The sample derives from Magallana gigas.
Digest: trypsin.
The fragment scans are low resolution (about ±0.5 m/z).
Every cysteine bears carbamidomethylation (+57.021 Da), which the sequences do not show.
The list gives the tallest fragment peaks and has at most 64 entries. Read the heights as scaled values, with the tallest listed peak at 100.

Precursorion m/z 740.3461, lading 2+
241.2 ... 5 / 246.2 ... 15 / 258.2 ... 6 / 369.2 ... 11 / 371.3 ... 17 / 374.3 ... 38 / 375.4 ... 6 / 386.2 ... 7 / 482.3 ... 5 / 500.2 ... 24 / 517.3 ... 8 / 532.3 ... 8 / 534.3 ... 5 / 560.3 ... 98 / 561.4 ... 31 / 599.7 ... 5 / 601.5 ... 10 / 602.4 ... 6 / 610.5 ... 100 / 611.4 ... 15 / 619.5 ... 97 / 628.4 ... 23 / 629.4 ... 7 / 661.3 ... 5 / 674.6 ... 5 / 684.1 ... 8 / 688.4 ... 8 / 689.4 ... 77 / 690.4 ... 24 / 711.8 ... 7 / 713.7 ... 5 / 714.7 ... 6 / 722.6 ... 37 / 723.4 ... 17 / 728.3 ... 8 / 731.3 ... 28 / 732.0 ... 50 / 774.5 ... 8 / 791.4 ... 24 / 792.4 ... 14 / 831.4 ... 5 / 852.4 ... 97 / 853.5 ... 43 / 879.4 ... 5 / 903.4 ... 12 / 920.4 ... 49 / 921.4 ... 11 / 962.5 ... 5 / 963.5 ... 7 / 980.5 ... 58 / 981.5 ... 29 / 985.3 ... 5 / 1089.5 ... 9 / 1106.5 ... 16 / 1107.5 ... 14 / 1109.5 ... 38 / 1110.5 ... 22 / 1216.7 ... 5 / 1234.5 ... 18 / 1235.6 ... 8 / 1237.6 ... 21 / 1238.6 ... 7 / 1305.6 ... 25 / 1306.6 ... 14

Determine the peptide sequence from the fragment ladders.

The neutral mass is 1478.678 Da for the 2+ precursor at m/z 740.3461.

y ions in order from the C-terminus, measured from water plus a proton (19.018):
y2 246.2: +227.2 = a gap (could be A + R, or K/Q + V, or L/I + N, in either order)
y3 374.3: +128.1 = K/Q
y4 560.3: +186.0 = W
y5 689.4: +129.1 = E
y6 852.4: +163.0 = Y
y7 980.5: +128.1 = K/Q
y8 1109.5: +129.0 = E
y9 1237.6: +128.1 = K/Q
Taking the last y ion from MH+ leaves 242.1 = a gap (could be E + L/I, or K/Q + N, in either order)

b series from the N-terminal end, starting value H+ (1.007):
b 371.3: +370.3 = a gap, left open
b 500.2: +128.9 = E
b 628.4: +128.2 = K/Q
b 791.4: +163.0 = Y
b 920.4: +129.0 = E
b 1106.5: +186.1 = W
b 1234.5: +128.0 = K/Q
b 1305.6: +71.1 = A
Whole peptide (MH+, less water) minus the last b ion: 156.1 = R

Reading, N- to C-terminus: (242.1 Da)(K/Q)E(K/Q)YEW(K/Q)AR (unresolved stretches are given as masses).

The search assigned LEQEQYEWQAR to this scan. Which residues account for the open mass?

- LE: calculated 242.127, observed 242.1
Total: 1478.679 Da calculated, 1478.678 Da from the precursor.

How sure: 0.99
Fragment assignments: 246.2 is y2 +AR, 374.3 is y3 +Q, 560.3 is y4 +W, 689.4 is y5 +E, 852.4 is y6 +Y, 980.5 is y7 +Q, 1109.5 is y8 +E, 1237.6 is y9 +Q, 619.5 is y9^2+, 684.1 is y10^2+ +E, 371.3 is b3 +LEQ, 500.2 is b4 +E, 628.4 is b5 +Q, 791.4 is b6 +Y, 920.4 is b7 +E, 1106.5 is b8 +W, 1234.5 is b9 +Q, 1305.6 is b10 +A, 962.5 is y7-18, 963.5 is y7-17, 482.3 is b4-18, 903.4 is b7-17, 1089.5 is b8-17, 1216.7 is b9-18, 731.3 is prec-18^2+, 375.4 is y3 13C, 561.4 is y4 13C, 629.4 is b5 13C, 690.4 is y5 13C, 792.4 is b6 13C, 853.5 is y6 13C, 921.4 is b7 13C, 981.5 is y7 13C, 1107.5 is b8 13C, 1110.5 is y8 13C, 1235.6 is b9 13C, 1238.6 is y9 13C, 1306.6 is b10 13C